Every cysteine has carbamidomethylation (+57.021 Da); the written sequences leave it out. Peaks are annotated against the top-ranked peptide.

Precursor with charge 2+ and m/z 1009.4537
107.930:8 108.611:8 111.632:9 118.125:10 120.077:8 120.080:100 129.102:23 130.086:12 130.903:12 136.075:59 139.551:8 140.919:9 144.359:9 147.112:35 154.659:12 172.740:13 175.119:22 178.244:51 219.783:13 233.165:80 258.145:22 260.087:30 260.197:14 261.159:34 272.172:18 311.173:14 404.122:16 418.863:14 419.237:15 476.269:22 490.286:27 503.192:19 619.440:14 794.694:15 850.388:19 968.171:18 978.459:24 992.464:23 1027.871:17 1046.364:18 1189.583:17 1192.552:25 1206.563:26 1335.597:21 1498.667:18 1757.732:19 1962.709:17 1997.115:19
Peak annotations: 120.080 = imm F, 129.102 = y1-H2O, 130.086 = y1-NH3, 136.075 = imm Y, 147.112 = y1, 233.165 = a2, 258.145 = int. LSG, 260.087 = int. SGD, 260.197 = y2, 261.159 = b2, 404.122 = int. CDQ, 476.269 = y4, 503.192 = int. VCDQ, 978.459 = y8, 1206.563 = y10, 1335.597 = y11, 1498.667 = y12, 1757.732 = y15
Sequence: FLSGDYEEVCDQVSELK, very high, 99%
Modified residues: only the fixed ones; Monoisotopic mass: 2016.8986 Da; Error: -2.9 ppm; Bond coverage: 8 of 16; Measured neutral mass: 2016.893 Da

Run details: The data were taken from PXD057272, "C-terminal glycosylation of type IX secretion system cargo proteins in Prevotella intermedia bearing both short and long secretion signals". Sample organism: Prevotella intermedia ATCC 25611 = DSM 20706. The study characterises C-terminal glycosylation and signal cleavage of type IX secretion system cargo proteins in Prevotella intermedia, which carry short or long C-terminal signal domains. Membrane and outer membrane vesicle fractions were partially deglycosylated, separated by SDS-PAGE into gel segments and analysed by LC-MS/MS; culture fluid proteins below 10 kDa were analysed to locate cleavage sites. Conditions of this sample: strain: ATCC 25611; medium: brain-heart infusion and tryptic soy broth with hemin, vitamin K and cysteine; time: 24 h growth. The peptides result from digestion with trypsin. Acquisition was done on Orbitrap Fusion Lumos.